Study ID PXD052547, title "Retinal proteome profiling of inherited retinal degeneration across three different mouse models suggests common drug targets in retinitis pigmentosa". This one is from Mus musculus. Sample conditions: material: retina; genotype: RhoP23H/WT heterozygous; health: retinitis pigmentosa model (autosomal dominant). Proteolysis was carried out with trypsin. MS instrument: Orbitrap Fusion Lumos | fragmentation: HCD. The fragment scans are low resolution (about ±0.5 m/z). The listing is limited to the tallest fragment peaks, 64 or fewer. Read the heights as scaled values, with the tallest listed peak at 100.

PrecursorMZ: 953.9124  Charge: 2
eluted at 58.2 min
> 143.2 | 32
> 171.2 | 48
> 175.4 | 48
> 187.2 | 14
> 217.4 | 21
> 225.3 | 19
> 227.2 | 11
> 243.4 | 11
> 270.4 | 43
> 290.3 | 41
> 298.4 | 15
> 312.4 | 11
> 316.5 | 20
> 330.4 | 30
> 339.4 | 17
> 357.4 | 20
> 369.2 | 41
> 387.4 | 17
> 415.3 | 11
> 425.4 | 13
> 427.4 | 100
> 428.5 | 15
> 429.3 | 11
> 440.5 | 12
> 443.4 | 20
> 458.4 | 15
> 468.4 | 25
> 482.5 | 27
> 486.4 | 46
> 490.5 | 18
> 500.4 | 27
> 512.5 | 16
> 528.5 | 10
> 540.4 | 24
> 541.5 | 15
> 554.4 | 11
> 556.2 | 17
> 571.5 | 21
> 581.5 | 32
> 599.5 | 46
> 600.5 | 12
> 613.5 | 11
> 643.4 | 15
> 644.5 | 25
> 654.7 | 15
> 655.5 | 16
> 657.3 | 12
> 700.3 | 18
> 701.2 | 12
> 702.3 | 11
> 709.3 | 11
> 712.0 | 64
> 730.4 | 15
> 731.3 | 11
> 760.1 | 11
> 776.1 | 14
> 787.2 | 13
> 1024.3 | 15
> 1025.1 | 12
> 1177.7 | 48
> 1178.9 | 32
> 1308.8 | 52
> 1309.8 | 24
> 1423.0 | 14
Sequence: GLVSELMDDC[Carbamidomethyl]SC[Carbamidomethyl]IHDR
Posterior probability: 0.99
Error: +4.4 ppm
Bond coverage: 10 of 15
Protein match: Gamma-crystallin A (Cryga, P04345)
Protein positions: 100-115
Protein's organism: Mus musculus
Order not fixed by the main ion series: G1-L2, D8-C12
Interpreted peaks:
- 175.4: y1
- 290.3: y2
- 427.4: y3
- 540.4: y4
- 1177.7: y9
- 1308.8: y10
- 776.1: y12 2+
- 171.2: b2
- 270.4: b3
- 357.4: b4
- 486.4: b5
- 599.5: b6
- 339.4: b4-H2O
- 468.4: b5-H2O
- 581.5: b6-H2O
- 143.2: a2
- 458.4: a5
- 571.5: a6
- 428.5: y3 M+1
- 600.5: b6 M+1
- 1178.9: y9 M+1
- 1309.8: y10 M+1